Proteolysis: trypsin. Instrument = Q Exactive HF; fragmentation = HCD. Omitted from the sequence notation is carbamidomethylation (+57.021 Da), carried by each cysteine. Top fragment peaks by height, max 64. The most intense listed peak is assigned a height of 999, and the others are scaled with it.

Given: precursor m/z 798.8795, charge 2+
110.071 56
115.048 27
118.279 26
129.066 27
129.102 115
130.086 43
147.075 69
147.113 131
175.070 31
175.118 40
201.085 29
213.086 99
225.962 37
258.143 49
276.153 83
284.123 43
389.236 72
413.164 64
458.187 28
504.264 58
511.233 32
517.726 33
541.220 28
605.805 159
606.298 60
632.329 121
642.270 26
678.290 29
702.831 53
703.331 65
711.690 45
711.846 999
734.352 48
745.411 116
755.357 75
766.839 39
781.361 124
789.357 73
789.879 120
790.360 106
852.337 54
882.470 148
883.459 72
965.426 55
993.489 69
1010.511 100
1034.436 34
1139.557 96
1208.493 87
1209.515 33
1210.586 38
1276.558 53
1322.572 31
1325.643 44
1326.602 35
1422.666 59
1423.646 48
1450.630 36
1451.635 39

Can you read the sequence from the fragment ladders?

In neutral form, the 2+ precursor at m/z 798.8795 has a mass of 1595.744 Da.

y-ion series, C-terminus onward, starting at 19.018 (water plus a proton):
y1 147.113: +128.095 = K
y2 276.153: +129.040 = E
y3 389.236: +113.083 = L/I
y4 504.264: +115.028 = D
y5 632.329: +128.065 = Q
y6 745.411: +113.082 = L/I
y7 882.470: +137.059 = H
y8 1010.511: +128.041 = Q
y9 1139.557: +129.046 = E
y10 1210.586: +71.029 = A
y12 1422.666: +212.080 = possibly D + P
Subtracting the last y ion from MH+: 174.09 = a gap, not read here

From the N-terminus, the b series, with one proton (1.007) as its origin:
b2 175.070: +174.063 = a mass that would fit S + S
b 458.187: +283.117 = possibly P + W
b 852.337: +394.150 = a gap, not read here
b 965.426: +113.089 = L/I
b 1208.493: +243.067 = possibly D + Q, or E + N
b 1450.630: +242.137 = possibly E + L/I, or K + N
Whole peptide (MH+, less water) minus the last b ion: 128.11 = K

Reading, N- to C-terminus: {174.063}{212.080}AEQHLQDLEK (unresolved stretches are given as masses). Any L could be I.

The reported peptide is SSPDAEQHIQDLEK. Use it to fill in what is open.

SS weighs 174.064, for the gap of 174.063.
PD weighs 212.080, for the gap of 212.080.
Whole peptide: calculated 1595.743 Da, measured 1595.744.

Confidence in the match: 99%
Marked peaks: 711.846: y12++, 605.805: y10++, 882.470: y7, 147.113: y1, 632.329: y5, 789.879: p-H2O++, 745.411: y6, 129.102: y1-H2O, 790.360: p-NH3++, 1010.511: y8, 213.086: int PD, 1139.557: y9, 1208.493: b11, 276.153: y2, 755.357: y13++, 389.236: y3, 993.489: y8-NH3, 147.075: a2, 703.331: y12-NH3++, 413.164: int PDAE, 1422.666: y12, 504.264: y4, 110.071: imm. H, 965.426: b9, 852.337: b8, 702.831: y12-H2O++, 258.143: y2-H2O, 1325.643: y11, 284.123: int PDA, 130.086: y1-NH3, 1451.635: b13 isotope, 1210.586: y10, 1450.630: b13, 175.070: b2, 201.085: int AE, 541.220: int PDAEQ, 458.187: b5